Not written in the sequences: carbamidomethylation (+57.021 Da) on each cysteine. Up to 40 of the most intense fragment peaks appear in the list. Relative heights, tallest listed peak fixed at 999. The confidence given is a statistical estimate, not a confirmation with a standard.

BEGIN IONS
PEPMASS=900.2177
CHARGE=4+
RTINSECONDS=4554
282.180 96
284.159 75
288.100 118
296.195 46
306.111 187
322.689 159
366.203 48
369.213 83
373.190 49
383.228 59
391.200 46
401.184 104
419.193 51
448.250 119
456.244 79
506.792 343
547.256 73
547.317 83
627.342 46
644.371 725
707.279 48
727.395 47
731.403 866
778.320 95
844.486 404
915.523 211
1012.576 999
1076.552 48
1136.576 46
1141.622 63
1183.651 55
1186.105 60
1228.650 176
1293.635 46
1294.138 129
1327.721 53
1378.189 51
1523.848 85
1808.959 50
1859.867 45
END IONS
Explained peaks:
282.180  PAI internal
284.159  SPV internal
288.100  b3-H2O
296.195  PVV internal
306.111  b3
322.689  y6++
366.203  y7++
369.213  PAIS internal
383.228  SPVV internal
391.200  a4
401.184  b4-H2O
419.193  b4
448.250  y4
456.244  PTEK internal
506.792  y10++
547.256  b5
547.317  y5
627.342  y6-NH3
644.371  y6
707.279  b6
731.403  y7
778.320  b7
844.486  y8
915.523  y9
1012.576  y10
1141.622  y11
1228.650  y12
1293.635  b24++
1294.138  b24++ isotope
1327.721  y13
1523.848  y15
1859.867  b17
Interpretation: AM[+15.9949]SLQCAPTEKPLSDTIKSPVVSEPAISPVSSVR
Reliability: 99%
Chemical formula: C154H261N41O53S2 | Calculated mass: 3596.8430 Da | Matched intensity: 93% | Bonds covered: 17 of 33 | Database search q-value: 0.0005 | Protein: Neurofilament protein (NF220, Q25388)

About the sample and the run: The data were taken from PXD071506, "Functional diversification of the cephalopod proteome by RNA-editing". Organisms in this study: Homo sapiens and Doryteuthis pealeii. Protein cleavage by trypsin. Spectra were acquired by HCD fragmentation; the instrument was Orbitrap Exploris 480.